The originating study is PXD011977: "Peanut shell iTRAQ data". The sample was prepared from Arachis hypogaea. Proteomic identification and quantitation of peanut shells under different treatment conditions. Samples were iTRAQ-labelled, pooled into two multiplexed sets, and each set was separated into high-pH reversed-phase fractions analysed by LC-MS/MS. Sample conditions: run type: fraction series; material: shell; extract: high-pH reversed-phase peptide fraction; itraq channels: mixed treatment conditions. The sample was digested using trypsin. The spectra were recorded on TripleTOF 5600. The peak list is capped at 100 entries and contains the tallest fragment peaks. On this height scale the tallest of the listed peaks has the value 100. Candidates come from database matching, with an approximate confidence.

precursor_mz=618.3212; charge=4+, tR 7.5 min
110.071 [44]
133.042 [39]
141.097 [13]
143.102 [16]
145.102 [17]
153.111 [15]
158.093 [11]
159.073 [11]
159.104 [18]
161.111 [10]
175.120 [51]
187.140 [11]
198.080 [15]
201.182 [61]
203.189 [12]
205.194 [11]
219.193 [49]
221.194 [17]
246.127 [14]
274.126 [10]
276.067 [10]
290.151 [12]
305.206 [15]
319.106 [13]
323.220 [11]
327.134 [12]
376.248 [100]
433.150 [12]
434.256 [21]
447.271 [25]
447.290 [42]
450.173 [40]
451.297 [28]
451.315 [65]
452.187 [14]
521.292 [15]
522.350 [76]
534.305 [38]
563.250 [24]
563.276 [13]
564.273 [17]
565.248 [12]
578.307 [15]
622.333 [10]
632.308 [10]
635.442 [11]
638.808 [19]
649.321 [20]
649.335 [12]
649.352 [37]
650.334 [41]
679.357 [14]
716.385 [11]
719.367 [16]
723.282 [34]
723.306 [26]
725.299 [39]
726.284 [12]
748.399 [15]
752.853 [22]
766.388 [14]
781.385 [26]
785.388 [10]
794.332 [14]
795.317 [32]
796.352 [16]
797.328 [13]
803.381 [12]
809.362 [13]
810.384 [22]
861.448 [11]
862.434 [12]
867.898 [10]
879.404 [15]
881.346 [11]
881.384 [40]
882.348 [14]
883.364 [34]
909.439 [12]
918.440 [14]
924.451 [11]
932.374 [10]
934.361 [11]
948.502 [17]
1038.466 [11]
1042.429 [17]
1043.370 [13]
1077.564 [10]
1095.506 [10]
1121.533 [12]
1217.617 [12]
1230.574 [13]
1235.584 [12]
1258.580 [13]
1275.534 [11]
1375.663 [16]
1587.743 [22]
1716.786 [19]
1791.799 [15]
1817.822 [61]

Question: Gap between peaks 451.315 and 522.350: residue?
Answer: Here the gap is 71.035, a match for alanine (A) with its residue mass of 71.037.

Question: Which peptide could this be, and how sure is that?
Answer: [+304.2054]-ESTGSGTNTHVETETLAK[+304.2054]
Probability correct: 99%

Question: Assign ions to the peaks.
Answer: 110.071 -> immonium H | 434.256 -> b1 | 451.315 -> y1 | 521.292 -> b2 | 522.350 -> y2 | 622.333 -> b3 | 635.442 -> y3 | 638.808 -> b10++ | 679.357 -> b4 | 752.853 -> b12++ | 766.388 -> b5 | 803.381 -> b13++ | 867.898 -> b14++ | 909.439 -> b15-H2O++ | 918.440 -> b15++ | 924.451 -> b7 | 1121.533 -> b9-H2O | 1258.580 -> b10-H2O | 1375.663 -> b11 | 1587.743 -> b13-H2O | 1716.786 -> b14-H2O | 1817.822 -> b15-H2O

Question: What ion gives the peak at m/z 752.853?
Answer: The signal at m/z 752.853 corresponds to b12++, namely the first 12 residues (ESTGSGTNTHVE), charge 2+.

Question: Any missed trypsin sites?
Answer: None were missed.

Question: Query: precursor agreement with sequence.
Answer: The computed m/z is 618.3275; the error is therefore -10.2 ppm.

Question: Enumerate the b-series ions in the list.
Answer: b1, b2, b3, b4, b5, b7, b10, b11, b12, b13, b14 and b15.